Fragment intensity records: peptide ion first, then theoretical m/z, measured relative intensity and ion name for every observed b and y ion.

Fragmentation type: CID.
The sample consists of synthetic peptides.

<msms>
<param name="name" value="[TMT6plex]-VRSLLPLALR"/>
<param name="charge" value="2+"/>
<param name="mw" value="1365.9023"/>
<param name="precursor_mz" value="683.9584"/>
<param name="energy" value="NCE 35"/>
<Mz>1192.798 596.903 540.361 882.577 504.842 569.377 798.540 485.340 1079.714 1008.677 519.843 795.545 329.239 448.300 472.324 341.734 399.774 1038.678 359.240 572.372 895.593 288.203 398.276 441.792</Mz>
<RelativeIntensity>1.00 0.99 0.89 0.53 0.42 0.33 0.32 0.25 0.25 0.21 0.18 0.15 0.12 0.10 0.10 0.07 0.06 0.06 0.05 0.04 0.03 0.02 0.01 0.01</RelativeIntensity>
<ion>"b9" "b9^2+" "b8^2+" "y8" "b7^2+" "y5" "b5" "b2" "b8" "b7" "y9^2+" "y7" "b1" "b6^2+" "y4" "y6^2+" "b5^2+" "y9" "y3" "b3" "b6" "y2" "y7^2+" "y8^2+"</ion>
</msms>

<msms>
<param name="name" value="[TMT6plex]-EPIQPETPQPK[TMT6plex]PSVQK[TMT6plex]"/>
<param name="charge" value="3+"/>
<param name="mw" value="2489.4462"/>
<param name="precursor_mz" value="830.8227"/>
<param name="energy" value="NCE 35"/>
<Mz>787.488 897.530 621.403 733.958 852.490 697.408 359.213 784.482 923.504 1066.628 1241.798 1024.551 1058.096 569.350 794.461 1249.663 376.276 504.334 961.559 1466.910 456.266 994.067 603.403 690.435 849.004 944.533 1346.715 685.432 1144.745 1794.053 394.247 572.876</Mz>
<RelativeIntensity>1.00 0.98 0.90 0.81 0.55 0.53 0.43 0.32 0.26 0.23 0.23 0.21 0.21 0.16 0.16 0.13 0.11 0.10 0.08 0.07 0.05 0.05 0.04 0.04 0.04 0.04 0.04 0.03 0.03 0.03 0.02 0.02</RelativeIntensity>
<ion>"y5" "y12^2+" "y7^2+" "y9^2+" "b11^2+" "b4" "b1" "y10^2+" "b6" "y15^2+" "y7" "b7" "b15^2+" "b3" "b5" "b9" "y1" "y2" "y13^2+" "y9" "b2" "b14^2+" "y3" "y4" "y11^2+" "b13^2+" "b10" "y8^2+" "y6" "y12" "y5^2+" "y6^2+"</ion>
</msms>

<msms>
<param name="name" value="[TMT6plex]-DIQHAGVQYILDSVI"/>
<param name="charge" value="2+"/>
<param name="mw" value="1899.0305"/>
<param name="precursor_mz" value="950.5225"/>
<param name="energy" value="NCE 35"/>
<Mz>791.925 677.869 835.441 621.327 734.411 884.975 539.796 723.399 794.436 586.340 1078.584 851.457 1241.648 1354.732 345.197 458.281 657.856 721.886 778.428 822.461 1314.705 1467.816</Mz>
<RelativeIntensity>1.00 0.51 0.43 0.40 0.31 0.22 0.14 0.10 0.10 0.08 0.08 0.07 0.07 0.06 0.02 0.02 0.02 0.01 0.01 0.01 0.01 0.01</RelativeIntensity>
<ion>"b12^2+" "b10^2+" "b13^2+" "b9^2+" "b11^2+" "b14^2+" "b8^2+" "b4" "b5" "b3" "b8" "b6" "b9" "b10" "b1" "b2" "y12^2+" "y13^2+" "y14^2+" "y7" "y12" "b11"</ion>
</msms>

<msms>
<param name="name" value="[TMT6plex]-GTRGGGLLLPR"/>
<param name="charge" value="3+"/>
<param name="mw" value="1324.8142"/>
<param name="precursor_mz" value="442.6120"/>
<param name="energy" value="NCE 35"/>
<Mz>527.832 471.290 498.340 272.172 385.256 576.359 414.748 175.119 782.488 941.573 611.424 358.206 388.239 329.695 520.322 668.445 725.467 287.192 301.185 469.798 828.489 1054.657 391.748 601.362</Mz>
<RelativeIntensity>1.00 0.67 0.37 0.27 0.24 0.22 0.14 0.12 0.11 0.08 0.05 0.04 0.04 0.03 0.03 0.03 0.03 0.02 0.02 0.02 0.02 0.02 0.01 0.01</RelativeIntensity>
<ion>"b9^2+" "b8^2+" "y4" "y2" "y3" "b10^2+" "b7^2+" "y1" "y8" "b8" "y5" "b6^2+" "b2" "b5^2+" "y10^2+" "y6" "y7" "b1" "b4^2+" "y9^2+" "b7" "b9" "y8^2+" "b4"</ion>
</msms>

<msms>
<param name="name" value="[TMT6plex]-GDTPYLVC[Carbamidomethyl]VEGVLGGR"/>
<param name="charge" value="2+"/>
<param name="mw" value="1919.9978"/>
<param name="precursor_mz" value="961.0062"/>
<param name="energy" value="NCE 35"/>
<Mz>402.219 1519.794 1418.746 558.336 876.466 1045.546 946.477 975.535 763.382 1363.677 503.266 687.378 1135.566 1158.630 786.447 1234.634 1420.698 1321.693 1632.850 287.192 523.277 1746.893 289.162 501.314 1634.821 760.401 473.742 1689.872</Mz>
<RelativeIntensity>1.00 0.85 0.73 0.55 0.54 0.35 0.34 0.33 0.32 0.31 0.30 0.20 0.19 0.17 0.16 0.15 0.11 0.06 0.05 0.04 0.04 0.04 0.03 0.03 0.03 0.02 0.01 0.01</RelativeIntensity>
<ion>"b2" "y14" "y13" "y6" "b6" "y10" "y9" "b7" "b5" "b10" "b3" "y7" "b8" "y11" "y8" "b9" "b11" "y12" "b13" "b1" "y10^2+" "b15" "y3" "y5" "y15" "y14^2+" "y9^2+" "b14"</ion>
</msms>

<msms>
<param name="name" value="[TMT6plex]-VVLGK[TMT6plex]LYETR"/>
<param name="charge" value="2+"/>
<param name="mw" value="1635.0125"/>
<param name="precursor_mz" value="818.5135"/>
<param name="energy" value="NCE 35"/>
<Mz>1307.788 1360.860 1095.636 681.357 1208.720 329.239 731.458 428.307 276.167 541.391 1461.908 654.398 568.273 534.881 955.670 1068.755 598.413 1231.818 616.413 604.864 1038.615 548.322 405.209 478.339 519.811</Mz>
<RelativeIntensity>1.00 0.78 0.65 0.59 0.52 0.50 0.50 0.48 0.34 0.34 0.31 0.27 0.24 0.20 0.18 0.18 0.14 0.14 0.13 0.11 0.11 0.10 0.07 0.03 0.02</RelativeIntensity>
<ion>"y9" "b8" "y7" "y5" "y8" "b1" "b9^2+" "b2" "y2" "b3" "b9" "y9^2+" "y4" "b6^2+" "b5" "b6" "b4" "b7" "b7^2+" "y8^2+" "y6" "y7^2+" "y3" "b5^2+" "y6^2+"</ion>
</msms>

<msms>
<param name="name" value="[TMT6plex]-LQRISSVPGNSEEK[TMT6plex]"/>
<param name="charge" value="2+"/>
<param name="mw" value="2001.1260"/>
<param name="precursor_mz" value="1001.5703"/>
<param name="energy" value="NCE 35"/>
<Mz>989.510 1013.630 914.562 376.276 505.318 1626.865 1497.822 1262.643 813.936 721.393 1088.578 627.414 1281.748 892.457 1375.727 835.436 1175.611 749.415 827.530 471.313 634.361 740.498 343.254 830.447 1167.705 766.418 1368.780 631.825 641.377 684.893 1110.683 1531.828 584.356 1659.886</Mz>
<RelativeIntensity>1.00 0.57 0.36 0.26 0.25 0.25 0.21 0.17 0.16 0.14 0.13 0.12 0.12 0.11 0.11 0.10 0.10 0.08 0.08 0.06 0.06 0.06 0.05 0.05 0.05 0.04 0.04 0.02 0.02 0.02 0.02 0.02 0.01 0.01</RelativeIntensity>
<ion>"y7" "b7" "b6" "y1" "y2" "b13" "b12" "y10" "b13^2+" "y4" "y8" "b3" "b10" "y6" "y11" "y5" "y9" "b12^2+" "b5" "b2" "y3" "b4" "b1" "y13^2+" "b9" "y12^2+" "b11" "y10^2+" "b10^2+" "b11^2+" "b8" "y12" "b9^2+" "y13"</ion>
</msms>

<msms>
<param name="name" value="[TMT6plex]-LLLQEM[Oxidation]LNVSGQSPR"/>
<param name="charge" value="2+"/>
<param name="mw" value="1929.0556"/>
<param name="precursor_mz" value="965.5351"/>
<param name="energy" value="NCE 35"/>
<Mz>826.524 456.338 569.422 631.316 697.481 343.254 844.427 1361.648 1299.754 1233.589 544.284 1474.732 1104.547 730.384 1587.816 1086.643 1200.686 359.204 1571.866 1386.786 973.559 1658.898 487.262 272.172 1443.808 1755.951 617.298 794.412 552.777 681.328 737.870</Mz>
<RelativeIntensity>1.00 0.94 0.91 0.84 0.78 0.68 0.62 0.48 0.45 0.44 0.42 0.41 0.39 0.38 0.34 0.29 0.25 0.20 0.16 0.15 0.14 0.12 0.07 0.04 0.03 0.03 0.02 0.02 0.01 0.01 0.01</RelativeIntensity>
<ion>"b5" "b2" "b3" "y6" "b4" "b1" "y8" "y12" "b9" "y11" "y5" "y13" "y10" "y7" "y14" "b7" "b8" "y3" "b12" "b10" "b6" "b13" "y4" "y2" "b11" "b14" "y11^2+" "y14^2+" "y10^2+" "y12^2+" "y13^2+"</ion>
</msms>

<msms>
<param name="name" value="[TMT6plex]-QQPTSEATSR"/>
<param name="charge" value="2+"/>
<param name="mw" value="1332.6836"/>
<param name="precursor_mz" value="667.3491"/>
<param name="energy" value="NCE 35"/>
<Mz>848.411 486.287 358.229 900.462 434.236 976.469 971.500 650.310 1072.547 1159.579 684.388 771.420 751.358 262.151 363.199 563.278 376.183 488.738 583.340</Mz>
<RelativeIntensity>1.00 0.77 0.52 0.51 0.46 0.34 0.23 0.13 0.12 0.11 0.10 0.08 0.06 0.03 0.03 0.03 0.02 0.02 0.02</RelativeIntensity>
<ion>"y8" "b2" "b1" "b6" "y4" "y9" "b7" "y6" "b8" "b9" "b4" "b5" "y7" "y2" "y3" "y5" "y7^2+" "y9^2+" "b3"</ion>
</msms>

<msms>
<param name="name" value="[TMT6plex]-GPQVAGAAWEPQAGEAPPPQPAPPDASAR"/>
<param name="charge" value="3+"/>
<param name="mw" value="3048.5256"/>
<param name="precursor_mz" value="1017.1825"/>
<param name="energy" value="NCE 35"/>
<Mz>650.836 1300.664 1196.626 1749.876 881.504 927.461 713.358 1067.583 553.783 602.309 1203.612 686.354 1106.559 810.467 1085.022 1678.839 404.225 779.386 991.982 1371.702 611.371 682.409 1492.775 1557.766 441.227 814.905 1421.737 1853.914 616.305 739.430 784.395 1120.540</Mz>
<RelativeIntensity>1.00 0.62 0.56 0.55 0.44 0.41 0.34 0.17 0.16 0.10 0.10 0.08 0.08 0.07 0.05 0.05 0.04 0.04 0.04 0.04 0.03 0.03 0.03 0.03 0.02 0.02 0.02 0.02 0.01 0.01 0.01 0.01</RelativeIntensity>
<ion>"y13^2+" "y13" "b10" "b16" "b8" "y19^2+" "y7" "b9" "y11^2+" "y12^2+" "y12" "y14^2+" "y11" "b7" "y21^2+" "b15" "y4" "y16^2+" "y20^2+" "y14" "b4" "b5" "b13" "y16" "y9^2+" "y17^2+" "b12" "y19" "y6" "b6" "y8" "y22^2+"</ion>
</msms>

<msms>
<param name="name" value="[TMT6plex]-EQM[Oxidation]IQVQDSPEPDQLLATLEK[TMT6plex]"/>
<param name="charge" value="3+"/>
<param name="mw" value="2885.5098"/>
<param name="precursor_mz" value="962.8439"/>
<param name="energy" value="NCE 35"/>
<Mz>505.318 1304.635 791.948 719.450 678.900 790.487 1530.731 974.518 903.571 1217.603 376.276 618.402 1102.576 1356.794 835.464 875.449 747.391 1016.655 1582.889 487.271 1127.112 1006.541 892.978 634.307 1144.714 743.422 1070.570 359.213 508.831 1485.836 1742.810 1401.688</Mz>
<RelativeIntensity>1.00 0.82 0.80 0.73 0.58 0.58 0.57 0.55 0.48 0.47 0.42 0.42 0.42 0.35 0.33 0.33 0.18 0.18 0.18 0.15 0.15 0.13 0.12 0.10 0.07 0.05 0.05 0.03 0.03 0.03 0.03 0.02</RelativeIntensity>
<ion>"y2" "b9" "y12^2+" "y4" "y10^2+" "y5" "b11" "b6" "y6" "b8" "y1" "y3" "b7" "y10" "y13^2+" "b5" "b4" "y7" "y12" "b2" "y18^2+" "y16^2+" "y14^2+" "b3" "y8" "y11^2+" "y17^2+" "b1" "y7^2+" "y11" "b13" "b10"</ion>
</msms>

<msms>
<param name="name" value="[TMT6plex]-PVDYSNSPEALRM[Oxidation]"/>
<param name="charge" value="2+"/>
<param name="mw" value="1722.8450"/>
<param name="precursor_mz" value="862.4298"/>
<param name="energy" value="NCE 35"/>
<Mz>779.907 541.318 1183.541 992.489 1218.584 426.291 704.382</Mz>
<RelativeIntensity>1.00 0.67 0.33 0.13 0.13 0.07 0.07</RelativeIntensity>
<ion>"b12^2+" "b3" "y10" "b7" "b9" "b2" "b4"</ion>
</msms>

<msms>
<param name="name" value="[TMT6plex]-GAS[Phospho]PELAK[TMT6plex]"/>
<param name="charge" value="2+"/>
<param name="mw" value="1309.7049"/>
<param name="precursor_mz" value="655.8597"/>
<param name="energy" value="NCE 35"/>
<Mz>786.492 376.276 345.223 525.227 560.397 935.444 447.313 622.280 751.323 864.407 953.491 358.229 287.192 477.249 689.440 512.768</Mz>
<RelativeIntensity>1.00 0.31 0.17 0.14 0.13 0.13 0.11 0.08 0.07 0.06 0.05 0.04 0.02 0.02 0.02 0.01</RelativeIntensity>
<ion>"y5" "y1" "y4^2+" "b3" "y3" "b7" "y2" "b4" "b5" "b6" "y6" "b2" "b1" "y6^2+" "y4" "y7^2+"</ion>
</msms>